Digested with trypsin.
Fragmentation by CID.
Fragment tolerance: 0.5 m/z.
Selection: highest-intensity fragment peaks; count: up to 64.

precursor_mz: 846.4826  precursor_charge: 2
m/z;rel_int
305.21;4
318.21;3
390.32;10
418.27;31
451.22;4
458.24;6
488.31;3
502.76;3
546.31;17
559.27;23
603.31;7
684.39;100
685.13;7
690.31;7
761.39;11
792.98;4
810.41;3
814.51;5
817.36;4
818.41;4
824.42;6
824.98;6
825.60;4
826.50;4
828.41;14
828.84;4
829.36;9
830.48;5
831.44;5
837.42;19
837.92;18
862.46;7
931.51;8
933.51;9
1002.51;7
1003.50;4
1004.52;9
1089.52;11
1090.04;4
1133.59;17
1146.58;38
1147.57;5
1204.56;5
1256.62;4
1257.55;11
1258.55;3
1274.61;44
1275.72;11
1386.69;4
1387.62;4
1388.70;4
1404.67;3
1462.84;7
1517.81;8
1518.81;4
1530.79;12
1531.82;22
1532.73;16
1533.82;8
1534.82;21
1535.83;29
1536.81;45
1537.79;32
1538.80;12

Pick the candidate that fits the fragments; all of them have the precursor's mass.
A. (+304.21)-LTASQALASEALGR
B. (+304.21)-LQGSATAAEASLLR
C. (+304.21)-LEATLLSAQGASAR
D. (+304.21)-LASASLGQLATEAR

Candidate B. Looking at matched b and y ions, we get 4 for A, 20 for B, 3 for C and 4 for D.

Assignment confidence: 99%
Fragment ions: 488.31 y4, 559.27 y5, 931.51 y9, 1002.51 y10, 1089.52 y11, 1146.58 y12, 1274.61 y13, 418.27 b1, 546.31 b2, 603.31 b3, 690.31 b4, 761.39 b5, 862.46 b6, 933.51 b7, 1004.52 b8, 1133.59 b9, 1204.56 b10, 1404.67 b12, 1517.81 b13, 1256.62 y13-H2O, 1257.55 y13-NH3, 1386.69 b12-H2O, 1387.62 b12-NH3, 390.32 a1, 837.42 precursor-H2O++, 1003.50 y10 M+1, 1147.57 y12 M+1, 1258.55 y13-NH3 M+1, 1275.72 y13 M+1, 1388.70 b12-NH3 M+1, 1518.81 b13 M+1